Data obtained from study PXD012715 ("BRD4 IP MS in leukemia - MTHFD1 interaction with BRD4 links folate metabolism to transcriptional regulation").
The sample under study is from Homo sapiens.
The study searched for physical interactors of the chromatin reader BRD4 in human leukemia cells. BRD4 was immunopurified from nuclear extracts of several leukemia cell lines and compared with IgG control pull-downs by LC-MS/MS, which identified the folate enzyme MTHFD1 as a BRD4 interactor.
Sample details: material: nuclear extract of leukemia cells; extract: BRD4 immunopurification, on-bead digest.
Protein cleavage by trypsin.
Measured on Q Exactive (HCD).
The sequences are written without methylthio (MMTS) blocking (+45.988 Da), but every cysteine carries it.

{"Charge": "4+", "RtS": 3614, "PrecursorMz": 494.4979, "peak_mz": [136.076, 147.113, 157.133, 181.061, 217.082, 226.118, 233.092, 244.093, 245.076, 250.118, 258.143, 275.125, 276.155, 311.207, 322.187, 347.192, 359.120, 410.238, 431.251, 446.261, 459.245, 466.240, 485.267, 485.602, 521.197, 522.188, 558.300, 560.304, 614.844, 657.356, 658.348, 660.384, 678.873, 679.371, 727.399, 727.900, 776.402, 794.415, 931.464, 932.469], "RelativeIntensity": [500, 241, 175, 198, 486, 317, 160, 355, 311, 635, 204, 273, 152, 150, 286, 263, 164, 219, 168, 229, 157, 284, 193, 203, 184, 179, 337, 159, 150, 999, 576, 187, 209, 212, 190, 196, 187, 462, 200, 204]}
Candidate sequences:
1. DQN[+0.9840]YPGAIAIHHPNVAEK | 70%
2. DQ[+0.9840]NYPGAIAIHHPNVAEK | 25%
Same sequence; the site is what is uncertain.
Labelled peaks for the leading candidate: 147.113 [y1]; 276.155 [y2]; 347.192 [y3]; 446.261 [y4]; 560.304 [y5]; 657.356 [y6]; 794.415 [y7]; 466.240 [y8(2+)]; 558.300 [y10(2+)]; 614.844 [y11(2+)]; 678.873 [y13(2+)]; 727.399 [y14(2+)]; 485.267 [y14(3+)]; 244.093 [b2]; 359.120 [b3]; 522.188 [b4]; 258.143 [y2-18]; 776.402 [y7-18]; 226.118 [int PGA]; 275.125 [int HH]; 322.187 [int AIH]; 410.238 [int PGAIA]; 459.245 [int AIHH]; 136.076 [imm. Y]; 485.602 [y14(3+) 13C]; 679.371 [y13(2+) 13C]; 727.900 [y14(2+) 13C]